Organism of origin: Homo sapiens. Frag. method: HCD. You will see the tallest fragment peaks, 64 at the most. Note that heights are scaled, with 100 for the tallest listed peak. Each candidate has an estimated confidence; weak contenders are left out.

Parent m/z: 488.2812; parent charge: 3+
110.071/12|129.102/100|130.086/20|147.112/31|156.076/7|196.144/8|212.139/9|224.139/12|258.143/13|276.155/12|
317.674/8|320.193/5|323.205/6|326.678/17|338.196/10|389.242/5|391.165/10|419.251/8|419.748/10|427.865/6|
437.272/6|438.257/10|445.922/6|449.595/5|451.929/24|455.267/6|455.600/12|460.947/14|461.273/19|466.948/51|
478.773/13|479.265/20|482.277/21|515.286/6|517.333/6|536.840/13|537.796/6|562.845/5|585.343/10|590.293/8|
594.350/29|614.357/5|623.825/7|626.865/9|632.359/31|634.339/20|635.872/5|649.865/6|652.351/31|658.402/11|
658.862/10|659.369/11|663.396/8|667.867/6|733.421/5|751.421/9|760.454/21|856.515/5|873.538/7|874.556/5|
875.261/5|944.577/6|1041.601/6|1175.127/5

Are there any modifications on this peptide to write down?
The answer is yes: oxidation on M1.

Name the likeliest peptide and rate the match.
M[Oxidation]KDKALKDKIEK
Confidence: confident, 99%
Other possibilities: none

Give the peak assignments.
ion	m/z
y1+	147.11
y2+	276.16
y3+	389.24
y4+	517.33
y5+	632.36
y6+	760.45
y7+	873.54
y7++	437.27
y8+	944.58
y9++	536.84
y11++	658.40
b3+	391.17
b5+	590.29
b9++	537.80
b10++	594.35
b11++	658.86
y1-H2O+	129.10
y1-NH3+	130.09
y2-H2O+	258.14
y5-H2O+	614.36
y7-NH3+	856.52
b2-CH4SO+	212.14
b10-H2O++	585.34
b11-H2O++	649.87
prec-CH4SO+++	466.95
prec-H2O+++	482.28
b11++ isotope	659.37

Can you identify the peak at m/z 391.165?
The ion observed at m/z 391.165 is b3+. It represents the first 3 residues (MKD), charge 1+.

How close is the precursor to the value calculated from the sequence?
-0.5 ppm, based on a calculated m/z of 488.2814.